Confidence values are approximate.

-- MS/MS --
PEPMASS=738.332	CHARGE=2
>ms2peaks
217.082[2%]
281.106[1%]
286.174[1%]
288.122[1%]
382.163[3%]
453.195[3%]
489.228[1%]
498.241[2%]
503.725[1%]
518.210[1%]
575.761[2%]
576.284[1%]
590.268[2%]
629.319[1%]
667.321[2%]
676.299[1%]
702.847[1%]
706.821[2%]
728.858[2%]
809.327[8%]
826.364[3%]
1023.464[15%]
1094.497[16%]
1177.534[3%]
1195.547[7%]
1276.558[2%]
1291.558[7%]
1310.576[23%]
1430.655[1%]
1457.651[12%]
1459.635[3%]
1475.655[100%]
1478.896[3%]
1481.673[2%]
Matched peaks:
m/z 382.163: y3 +TDF
m/z 453.195: y4 +A
m/z 667.321: y5 +K[hydroxyisobutyryl]
m/z 518.210: b5
m/z 809.327: b7 +QY
m/z 1023.464: b8 +K[hydroxyisobutyryl]
m/z 1094.497: b9 +A
m/z 1195.547: b10 +T
m/z 1310.576: b11 +D
m/z 503.725: b8-NH3++
m/z 1177.534: b10-H2O
m/z 1475.655: parent
Candidate: HAHGDQYK[hydroxyisobutyryl]ATDF [90%]
Molecular formula: C65H90N18O22
Explained intensity: 77%
Source protein: Isocitrate dehydrogenase [NADP], mitochondrial (Idh2, P54071)
Position in protein: 173-184
Order not shown by the fragments: H1-D5, Q6-Y7

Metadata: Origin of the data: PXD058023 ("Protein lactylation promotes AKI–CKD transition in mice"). Source species: Mus musculus. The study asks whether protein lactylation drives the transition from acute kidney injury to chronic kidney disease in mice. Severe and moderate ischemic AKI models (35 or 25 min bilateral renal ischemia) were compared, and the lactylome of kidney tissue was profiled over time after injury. Conditions of this sample: material: kidney. Digestion protease: trypsin. Instrument | timsTOF Pro. Fragments with a clear isotope pattern were recalculated as singly charged ions.